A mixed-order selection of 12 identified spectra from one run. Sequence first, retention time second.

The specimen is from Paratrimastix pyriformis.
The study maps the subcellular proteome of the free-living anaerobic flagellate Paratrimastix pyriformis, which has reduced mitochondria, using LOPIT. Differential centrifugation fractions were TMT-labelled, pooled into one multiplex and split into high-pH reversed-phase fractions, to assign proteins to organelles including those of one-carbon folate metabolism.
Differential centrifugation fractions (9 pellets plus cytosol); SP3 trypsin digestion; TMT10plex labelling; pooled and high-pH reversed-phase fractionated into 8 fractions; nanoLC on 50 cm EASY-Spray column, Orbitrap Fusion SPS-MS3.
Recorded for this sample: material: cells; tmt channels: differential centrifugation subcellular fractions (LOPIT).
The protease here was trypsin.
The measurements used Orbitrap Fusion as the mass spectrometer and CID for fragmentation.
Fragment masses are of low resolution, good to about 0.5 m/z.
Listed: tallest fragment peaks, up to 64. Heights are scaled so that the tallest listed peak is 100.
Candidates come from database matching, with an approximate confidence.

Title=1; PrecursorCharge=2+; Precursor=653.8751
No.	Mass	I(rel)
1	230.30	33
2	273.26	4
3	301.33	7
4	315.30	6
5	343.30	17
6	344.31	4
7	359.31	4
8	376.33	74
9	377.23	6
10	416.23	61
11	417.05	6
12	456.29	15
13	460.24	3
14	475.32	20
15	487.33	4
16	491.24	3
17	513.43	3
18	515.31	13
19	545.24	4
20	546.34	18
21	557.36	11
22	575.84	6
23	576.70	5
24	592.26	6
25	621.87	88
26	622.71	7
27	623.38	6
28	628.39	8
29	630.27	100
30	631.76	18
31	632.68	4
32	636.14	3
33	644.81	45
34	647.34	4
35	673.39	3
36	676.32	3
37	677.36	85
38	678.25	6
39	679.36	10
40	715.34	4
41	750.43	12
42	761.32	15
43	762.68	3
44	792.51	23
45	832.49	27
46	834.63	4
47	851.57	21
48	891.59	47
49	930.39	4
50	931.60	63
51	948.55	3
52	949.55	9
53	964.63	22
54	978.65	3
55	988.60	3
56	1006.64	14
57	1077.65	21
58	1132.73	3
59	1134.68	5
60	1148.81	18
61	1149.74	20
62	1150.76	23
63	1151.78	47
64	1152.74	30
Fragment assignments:
376.33  y1 +K(+229.16)
475.32  y2 +V
546.34  y3 +A
677.36  y4 +M
792.51  y5 +D
891.59  y6 +V
1006.64  y7 +D
301.33  b1 +(+229.16)-A
416.23  b2 +D
515.31  b3 +V
630.27  b4 +D
761.32  b5 +M
832.49  b6 +A
931.60  b7 +V
359.31  y1-NH3
988.60  y7-H2O
273.26  a1
487.33  a3
644.81  p-H2O(2+)
377.23  y1 isotope
417.05  b2 isotope
678.25  y4 isotope
Peptide candidates:
* (+229.16)-ADVDMAVK(+229.16) [almost certain, 99%]
Eluted at 79.7 min

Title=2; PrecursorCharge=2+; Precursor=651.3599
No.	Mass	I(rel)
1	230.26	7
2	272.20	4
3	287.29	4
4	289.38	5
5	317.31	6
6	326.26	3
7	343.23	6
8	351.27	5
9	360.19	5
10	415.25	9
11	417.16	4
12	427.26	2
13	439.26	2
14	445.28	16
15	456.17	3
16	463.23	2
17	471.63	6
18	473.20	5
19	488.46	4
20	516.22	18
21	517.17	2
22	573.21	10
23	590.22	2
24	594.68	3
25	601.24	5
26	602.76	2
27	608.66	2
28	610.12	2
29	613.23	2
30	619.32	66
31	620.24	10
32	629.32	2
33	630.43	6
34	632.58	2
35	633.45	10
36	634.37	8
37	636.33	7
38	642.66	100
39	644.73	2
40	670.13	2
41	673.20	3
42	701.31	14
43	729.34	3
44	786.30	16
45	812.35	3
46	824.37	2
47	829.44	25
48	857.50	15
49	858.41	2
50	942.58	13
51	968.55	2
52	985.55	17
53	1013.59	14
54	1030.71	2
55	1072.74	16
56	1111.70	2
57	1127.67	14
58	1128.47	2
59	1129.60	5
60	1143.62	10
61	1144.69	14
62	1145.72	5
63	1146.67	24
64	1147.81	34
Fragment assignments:
360.19  y3 +ANR
473.20  y4 +L
729.34  y6 +QQ
786.30  y7 +G
857.50  y8 +A
985.55  y9 +Q
317.31  b1 +(+229.16)-S
445.28  b2 +Q
516.22  b3 +A
573.21  b4 +G
701.31  b5 +Q
829.44  b6 +Q
942.58  b7 +L
1013.59  b8 +A
1127.67  b9 +N
272.20  y2-NH3
343.23  y3-NH3
968.55  y9-NH3
427.26  b2-H2O
812.35  b6-NH3
488.46  a3
642.66  p-H2O(2+)
517.17  b3 isotope
858.41  y8 isotope
Peptide candidates:
* (+229.16)-SQAGQQLANR [almost certain, 99%]
Eluted at 36.5 min

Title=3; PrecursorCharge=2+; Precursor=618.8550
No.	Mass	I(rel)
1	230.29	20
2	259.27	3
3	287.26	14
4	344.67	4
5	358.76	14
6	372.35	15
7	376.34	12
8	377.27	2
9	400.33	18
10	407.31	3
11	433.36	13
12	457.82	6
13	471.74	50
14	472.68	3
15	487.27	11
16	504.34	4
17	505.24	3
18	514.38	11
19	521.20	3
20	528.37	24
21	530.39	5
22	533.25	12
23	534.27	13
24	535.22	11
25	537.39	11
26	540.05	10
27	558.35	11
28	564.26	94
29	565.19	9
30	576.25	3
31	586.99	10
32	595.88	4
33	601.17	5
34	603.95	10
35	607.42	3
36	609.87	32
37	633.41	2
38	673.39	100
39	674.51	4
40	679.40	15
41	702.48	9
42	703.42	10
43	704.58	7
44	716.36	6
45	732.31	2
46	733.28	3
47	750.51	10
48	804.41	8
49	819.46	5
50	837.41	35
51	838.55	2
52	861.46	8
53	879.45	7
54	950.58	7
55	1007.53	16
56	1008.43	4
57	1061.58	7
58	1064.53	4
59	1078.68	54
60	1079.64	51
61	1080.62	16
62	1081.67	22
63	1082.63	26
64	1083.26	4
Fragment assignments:
376.34  y1 +K(+229.16)
433.36  y2 +G
564.26  y3 +M
679.40  y4 +D
750.51  y5 +A
837.41  y6 +S
950.58  y7 +I
287.26  b1 +(+229.16)-G
400.33  b2 +I
487.27  b3 +S
558.35  b4 +A
673.39  b5 +D
804.41  b6 +M
861.46  b7 +G
819.46  y6-H2O
259.27  a1
372.35  a2
530.39  a4
609.87  p-H2O(2+)
377.27  y1 isotope
565.19  y3 isotope
674.51  b5 isotope
838.55  y6 isotope
Peptide candidates:
* (+229.16)-GISADMGK(+229.16) [almost certain, 99%]
Eluted at 71.9 min

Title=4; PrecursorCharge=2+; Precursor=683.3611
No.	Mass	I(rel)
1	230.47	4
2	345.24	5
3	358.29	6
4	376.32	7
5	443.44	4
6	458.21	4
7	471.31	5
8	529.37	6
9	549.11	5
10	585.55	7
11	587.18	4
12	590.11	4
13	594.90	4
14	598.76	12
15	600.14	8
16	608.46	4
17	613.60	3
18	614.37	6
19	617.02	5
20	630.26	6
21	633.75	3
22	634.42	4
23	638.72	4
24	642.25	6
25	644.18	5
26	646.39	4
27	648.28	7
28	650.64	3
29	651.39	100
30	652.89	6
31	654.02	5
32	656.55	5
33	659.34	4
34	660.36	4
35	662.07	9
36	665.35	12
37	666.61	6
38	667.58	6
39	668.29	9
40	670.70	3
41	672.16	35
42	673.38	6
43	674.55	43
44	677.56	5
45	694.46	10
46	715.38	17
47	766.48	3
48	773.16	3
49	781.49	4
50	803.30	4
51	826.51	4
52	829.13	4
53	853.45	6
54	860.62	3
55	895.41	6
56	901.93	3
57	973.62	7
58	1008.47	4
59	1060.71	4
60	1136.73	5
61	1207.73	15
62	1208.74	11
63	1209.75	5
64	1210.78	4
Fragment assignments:
694.46  y6
781.49  y7 +S
895.41  y8 +N
1008.47  y9 +L
358.29  b2 +(+229.16)-GA
471.31  b3 +L
585.55  b4 +N
672.16  b5 +S
826.51  b7 +PG
973.62  b8 +F
1060.71  b9 +S
376.32  y3-NH3
443.44  a3
674.55  p-H2O(2+)
Peptide candidates:
* (+229.16)-GALNSPGFSMR [almost certain, 99%]
Eluted at 81.4 min

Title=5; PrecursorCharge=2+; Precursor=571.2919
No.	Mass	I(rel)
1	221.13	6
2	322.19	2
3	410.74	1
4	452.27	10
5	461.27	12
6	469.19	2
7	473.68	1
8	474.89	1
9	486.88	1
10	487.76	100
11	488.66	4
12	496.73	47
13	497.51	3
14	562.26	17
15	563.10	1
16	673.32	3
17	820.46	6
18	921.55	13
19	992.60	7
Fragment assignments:
221.13  y2 +AM
322.19  y3 +T
469.19  y4 +F
673.32  b4
820.46  b5 +F
921.55  b6 +T
992.60  b7 +A
562.26  p-H2O(2+)
Peptide candidates:
* (+229.16)-VSEQFTAM [almost certain, 99%]
Eluted at 103.6 min

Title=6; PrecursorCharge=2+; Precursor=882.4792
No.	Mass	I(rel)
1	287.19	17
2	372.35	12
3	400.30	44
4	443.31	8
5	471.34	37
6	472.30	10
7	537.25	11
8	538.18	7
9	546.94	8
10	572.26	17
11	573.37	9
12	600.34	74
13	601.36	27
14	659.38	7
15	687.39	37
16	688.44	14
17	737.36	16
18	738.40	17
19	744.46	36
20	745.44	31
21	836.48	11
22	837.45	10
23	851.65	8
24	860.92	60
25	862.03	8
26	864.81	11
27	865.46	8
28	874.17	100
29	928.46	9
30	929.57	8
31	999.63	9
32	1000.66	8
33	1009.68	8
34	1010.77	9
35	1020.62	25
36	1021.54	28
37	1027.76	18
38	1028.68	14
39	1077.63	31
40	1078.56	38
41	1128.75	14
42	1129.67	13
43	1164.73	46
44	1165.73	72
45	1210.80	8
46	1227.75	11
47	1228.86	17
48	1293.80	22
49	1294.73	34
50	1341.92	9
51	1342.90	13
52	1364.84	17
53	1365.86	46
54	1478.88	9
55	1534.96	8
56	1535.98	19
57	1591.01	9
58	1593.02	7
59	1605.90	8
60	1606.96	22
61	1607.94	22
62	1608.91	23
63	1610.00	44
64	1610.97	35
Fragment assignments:
537.25  y4
737.36  y6 +TV
836.48  y7 +V
1020.62  y9 +PS
1077.63  y10 +G
1164.73  y11 +S
1293.80  y12 +E
1364.84  y13 +A
287.19  b1 +(+229.16)-G
400.30  b2 +L
471.34  b3 +A
600.34  b4 +E
687.39  b5 +S
744.46  b6 +G
928.46  b8 +PS
1128.75  b10 +VT
1227.75  b11 +V
1341.92  b12 +N
1009.68  b9-H2O
1210.80  b11-NH3
372.35  a2
443.31  a3
659.38  a5
999.63  a9
472.30  b3 isotope
601.36  b4 isotope
688.44  b5 isotope
Peptide candidates:
* (+229.16)-GLAESGPSVTVNFTR [almost certain, 99%]
Eluted at 97.4 min

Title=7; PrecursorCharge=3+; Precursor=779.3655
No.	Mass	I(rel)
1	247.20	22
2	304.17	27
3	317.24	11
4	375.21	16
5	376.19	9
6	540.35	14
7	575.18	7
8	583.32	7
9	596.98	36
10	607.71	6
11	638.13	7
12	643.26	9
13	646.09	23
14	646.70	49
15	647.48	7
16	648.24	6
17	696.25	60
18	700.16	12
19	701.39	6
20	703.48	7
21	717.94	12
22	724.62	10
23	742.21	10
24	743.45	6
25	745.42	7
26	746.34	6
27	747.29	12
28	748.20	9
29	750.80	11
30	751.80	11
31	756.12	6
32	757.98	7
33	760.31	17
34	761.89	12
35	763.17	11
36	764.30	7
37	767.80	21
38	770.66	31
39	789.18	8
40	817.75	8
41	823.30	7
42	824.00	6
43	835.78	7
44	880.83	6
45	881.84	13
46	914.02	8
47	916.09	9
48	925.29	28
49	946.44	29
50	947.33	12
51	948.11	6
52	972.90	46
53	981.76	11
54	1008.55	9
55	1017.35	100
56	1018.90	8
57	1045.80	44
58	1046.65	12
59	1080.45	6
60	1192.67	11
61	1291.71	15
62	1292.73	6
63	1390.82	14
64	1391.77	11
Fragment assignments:
247.20  y2 +PM
304.17  y3 +G
375.21  y4 +A
575.18  y6 +SL
703.48  y7 +Q
760.31  y8 +G
317.24  b1 +(+229.16)-S
747.29  b5
540.35  b8(2+) +GC(+57.02)D
1192.67  b9 +I
596.98  b9(2+)
1291.71  b10 +V
646.70  b10(2+)
1390.82  b11 +V
696.25  b11(2+)
724.62  b12(2+) +G
789.18  b13(2+) +E
817.75  b14(2+) +G
881.84  b15(2+) +Q
925.29  b16(2+) +S
981.76  b17(2+) +L
1017.35  b18(2+) +A
1045.80  b19(2+) +G
757.98  y15-H2O(2+)
916.09  b16-H2O(2+)
972.90  b17-H2O(2+)
946.44  y10 or b7-H2O
1292.73  b10 isotope
1391.77  b11 isotope
Peptide candidates:
* (+229.16)-SPGEM(+15.99)GC(+57.02)DIVVGEGQSLAGPM [almost certain, 99%]
Eluted at 124.7 min

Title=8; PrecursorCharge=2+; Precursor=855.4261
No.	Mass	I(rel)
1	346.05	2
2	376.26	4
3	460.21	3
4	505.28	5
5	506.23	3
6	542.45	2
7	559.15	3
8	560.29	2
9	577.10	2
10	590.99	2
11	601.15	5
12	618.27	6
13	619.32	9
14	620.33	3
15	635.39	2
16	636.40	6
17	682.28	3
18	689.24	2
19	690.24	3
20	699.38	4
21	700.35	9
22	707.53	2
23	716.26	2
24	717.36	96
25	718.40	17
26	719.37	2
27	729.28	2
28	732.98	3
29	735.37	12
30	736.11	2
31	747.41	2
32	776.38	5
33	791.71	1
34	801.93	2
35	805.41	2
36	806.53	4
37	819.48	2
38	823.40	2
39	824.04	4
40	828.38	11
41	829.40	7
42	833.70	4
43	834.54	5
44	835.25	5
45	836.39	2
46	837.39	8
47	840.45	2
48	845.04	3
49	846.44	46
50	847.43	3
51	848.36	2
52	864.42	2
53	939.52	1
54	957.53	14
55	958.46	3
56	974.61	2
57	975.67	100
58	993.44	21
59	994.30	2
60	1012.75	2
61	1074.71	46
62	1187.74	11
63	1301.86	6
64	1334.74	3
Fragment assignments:
376.26  y1 +K(+229.16)
620.33  y3 +DE
717.36  y4 +P
975.67  y6 +EE
1074.71  y7 +V
1187.74  y8 +L
732.98  y10(2+) +YN
776.38  y11(2+) +S
636.40  b6
735.37  b7 +V
864.42  b8 +E
993.44  b9 +E
699.38  y4-H2O
700.35  y4-NH3
828.38  y5-H2O
957.53  y6-H2O
618.27  b6-H2O
619.32  b6-NH3
718.40  y4 isotope
994.30  b9 isotope
Peptide candidates:
* GTSYNLVEEPDEK(+229.16) [almost certain, 99%]
Eluted at 76.3 min

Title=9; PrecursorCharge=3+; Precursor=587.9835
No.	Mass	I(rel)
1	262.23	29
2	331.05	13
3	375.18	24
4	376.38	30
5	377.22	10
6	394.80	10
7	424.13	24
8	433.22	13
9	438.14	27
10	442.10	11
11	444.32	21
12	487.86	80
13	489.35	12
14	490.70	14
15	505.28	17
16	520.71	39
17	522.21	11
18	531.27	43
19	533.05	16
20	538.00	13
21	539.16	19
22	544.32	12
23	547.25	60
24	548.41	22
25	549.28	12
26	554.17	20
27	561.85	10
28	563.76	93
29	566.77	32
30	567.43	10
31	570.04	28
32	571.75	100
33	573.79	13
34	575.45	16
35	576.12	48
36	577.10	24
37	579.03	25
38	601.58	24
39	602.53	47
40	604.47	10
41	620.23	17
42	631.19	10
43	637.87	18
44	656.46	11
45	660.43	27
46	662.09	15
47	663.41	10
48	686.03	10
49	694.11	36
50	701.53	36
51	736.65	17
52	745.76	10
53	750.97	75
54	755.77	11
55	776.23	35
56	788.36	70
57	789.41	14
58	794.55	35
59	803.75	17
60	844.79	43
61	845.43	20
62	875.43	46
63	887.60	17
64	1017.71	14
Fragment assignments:
262.23  y2 +SR
375.18  y3 +I
602.53  y5 +NI
701.53  y6 +V
788.36  y7 +S
394.80  y7(2+)
887.60  y8 +V
444.32  y8(2+)
776.23  b5
875.43  b6 +V
487.86  b7(2+) +V
531.27  b8(2+) +S
637.87  b10(2+) +VN
694.11  b11(2+) +I
750.97  b12(2+) +I
794.55  b13(2+) +S
571.75  b9-H2O(2+)
789.41  y7 isotope
Peptide candidates:
* (+229.16)-AEC(+57.02)GEVVSVNIISR [almost certain, 99%]
Eluted at 97.6 min

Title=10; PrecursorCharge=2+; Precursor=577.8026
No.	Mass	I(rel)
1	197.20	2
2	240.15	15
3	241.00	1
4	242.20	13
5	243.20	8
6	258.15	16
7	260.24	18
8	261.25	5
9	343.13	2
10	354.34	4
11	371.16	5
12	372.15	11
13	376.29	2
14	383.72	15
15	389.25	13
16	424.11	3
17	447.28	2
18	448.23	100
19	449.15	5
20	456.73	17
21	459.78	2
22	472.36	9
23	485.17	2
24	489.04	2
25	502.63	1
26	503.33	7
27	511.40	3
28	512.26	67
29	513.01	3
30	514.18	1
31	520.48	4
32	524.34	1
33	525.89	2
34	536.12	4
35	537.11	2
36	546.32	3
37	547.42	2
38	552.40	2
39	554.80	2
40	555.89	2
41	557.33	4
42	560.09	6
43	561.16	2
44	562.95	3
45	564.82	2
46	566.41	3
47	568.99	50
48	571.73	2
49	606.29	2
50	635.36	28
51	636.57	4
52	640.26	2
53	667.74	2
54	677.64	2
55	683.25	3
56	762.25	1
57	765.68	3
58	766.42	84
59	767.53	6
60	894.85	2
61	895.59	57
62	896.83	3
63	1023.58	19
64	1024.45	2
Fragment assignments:
260.24  y2 +QL
389.25  y3 +E
472.36  b2 +(+229.16)-LE
635.36  b3 +Y
766.42  b4 +M
895.59  b5 +E
1023.58  b6 +Q
242.20  y2-H2O
371.16  y3-H2O
372.15  y3-NH3
503.33  y4-NH3
568.99  p-H2O(2+)
767.53  b4 isotope
1024.45  b6 isotope
Peptide candidates:
* (+229.16)-LEYMEQL [almost certain, 99%]
Eluted at 129.6 min

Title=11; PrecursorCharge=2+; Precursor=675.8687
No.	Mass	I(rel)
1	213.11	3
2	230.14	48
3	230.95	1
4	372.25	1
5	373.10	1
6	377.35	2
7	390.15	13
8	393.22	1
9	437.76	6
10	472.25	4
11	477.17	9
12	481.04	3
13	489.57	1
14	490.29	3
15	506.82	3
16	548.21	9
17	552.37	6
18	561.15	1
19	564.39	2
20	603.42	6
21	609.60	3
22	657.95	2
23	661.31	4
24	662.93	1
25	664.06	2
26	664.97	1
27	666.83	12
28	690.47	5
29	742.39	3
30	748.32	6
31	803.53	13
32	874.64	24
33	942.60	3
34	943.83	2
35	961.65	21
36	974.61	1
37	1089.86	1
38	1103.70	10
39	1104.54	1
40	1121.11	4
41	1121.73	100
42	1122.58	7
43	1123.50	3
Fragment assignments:
230.14  y2 +PN
390.15  y3 +C(+57.02)
477.17  y4 +S
548.21  y5 +A
661.31  y6 +L
748.32  y7 +S
490.29  b2 +(+229.16)-FL
603.42  b3 +L
690.47  b4 +S
803.53  b5 +L
874.64  b6 +A
961.65  b7 +S
1121.73  b8 +C(+57.02)
213.11  y2-NH3
472.25  b2-H2O
1103.70  b8-H2O
666.83  p-H2O(2+)
1104.54  b8-H2O isotope
1122.58  b8 isotope
Peptide candidates:
* (+229.16)-FLLSLASC(+57.02)PN [almost certain, 99%]
Eluted at 151.2 min

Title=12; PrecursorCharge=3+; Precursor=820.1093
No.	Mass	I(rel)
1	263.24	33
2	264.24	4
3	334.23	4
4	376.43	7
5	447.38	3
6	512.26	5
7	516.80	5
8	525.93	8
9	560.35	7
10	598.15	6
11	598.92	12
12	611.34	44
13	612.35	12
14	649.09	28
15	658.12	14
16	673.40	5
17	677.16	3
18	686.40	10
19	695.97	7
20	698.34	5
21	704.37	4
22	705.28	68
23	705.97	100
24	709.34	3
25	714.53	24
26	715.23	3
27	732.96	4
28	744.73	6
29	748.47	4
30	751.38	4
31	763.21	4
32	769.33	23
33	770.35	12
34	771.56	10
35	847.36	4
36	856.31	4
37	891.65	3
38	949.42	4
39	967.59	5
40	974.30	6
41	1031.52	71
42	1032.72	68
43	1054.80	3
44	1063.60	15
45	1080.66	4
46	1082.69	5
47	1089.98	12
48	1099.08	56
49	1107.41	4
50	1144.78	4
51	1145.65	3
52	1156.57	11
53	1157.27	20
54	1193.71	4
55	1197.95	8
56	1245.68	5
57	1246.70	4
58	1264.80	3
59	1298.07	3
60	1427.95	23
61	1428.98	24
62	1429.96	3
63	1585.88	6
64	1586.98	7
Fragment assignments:
263.24  y2 +PF
334.23  y3 +A
677.16  y6 +EDV
748.47  y7 +A
1031.52  y10 +PSV
1144.78  y11 +I
1245.68  y12 +T
512.26  b3 +(+229.16)-NPA
611.34  b4 +V
949.42  b7 +PLQ
658.12  b10(2+) +TYT
1427.95  b11 +I
714.53  b11(2+)
763.21  b12(2+) +P
856.31  b14(2+) +SV
891.65  b15(2+) +A
1099.08  b19(2+)
649.09  b10-H2O(2+)
1089.98  b19-H2O(2+)
612.35  b4 isotope
1145.65  y11 isotope
1246.70  y12 isotope
1428.98  b11 isotope
Peptide candidates:
* (+229.16)-NPAVPLQTYTIPSVAEDVAPF [almost certain, 99%]
Eluted at 171.1 min